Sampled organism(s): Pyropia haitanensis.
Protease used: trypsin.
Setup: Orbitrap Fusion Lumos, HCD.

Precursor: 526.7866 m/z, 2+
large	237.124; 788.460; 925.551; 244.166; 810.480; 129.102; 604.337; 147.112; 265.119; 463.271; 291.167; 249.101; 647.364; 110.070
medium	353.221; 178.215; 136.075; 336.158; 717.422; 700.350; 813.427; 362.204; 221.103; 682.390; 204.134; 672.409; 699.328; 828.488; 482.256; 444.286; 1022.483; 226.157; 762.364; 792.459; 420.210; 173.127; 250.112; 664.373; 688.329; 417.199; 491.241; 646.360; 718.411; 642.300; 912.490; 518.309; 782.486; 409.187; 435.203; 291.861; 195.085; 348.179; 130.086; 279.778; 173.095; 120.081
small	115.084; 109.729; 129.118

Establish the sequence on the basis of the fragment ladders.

The neutral mass of the precursor (m/z 526.7866, 2+) is 1051.559 Da.

Start at 19.018 (water plus a proton) and follow the y series from the C-terminus:
y1 147.112: +128.094 = K
y2 204.134: +57.022 = G
y3 291.167: +87.033 = S
y4 362.204: +71.037 = A
y5 491.241: +129.037 = E
y6 604.337: +113.096 = L/I
y7 717.422: +113.085 = L/I
y8 788.460: +71.038 = A
Last y ion to whole peptide (MH+): 264.11 = a mass that would fit T + Y

b series, N-terminal residue first, counted from a proton (1.007):
b2 265.119: +264.112 = a mass that would fit T + Y
b3 336.158: +71.039 = A

Sequence with mass gaps: (264.112 Da)ALLEASGK. I and L are not distinguished.

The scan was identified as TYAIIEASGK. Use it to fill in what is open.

264.112: TY, 264.111 by calculation
Calculated mass 1051.555 Da; observed 1051.559 Da.

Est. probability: 99%
Interpreted peaks: 129.102 (y1-H2O); 130.086 (y1-NH3); 136.075 (Imm-Y); 147.112 (y1); 204.134 (y2); 237.124 (a2); 265.119 (b2); 291.167 (y3); 336.158 (b3); 362.204 (y4); 491.241 (y5); 604.337 (y6); 717.422 (y7); 788.460 (y8)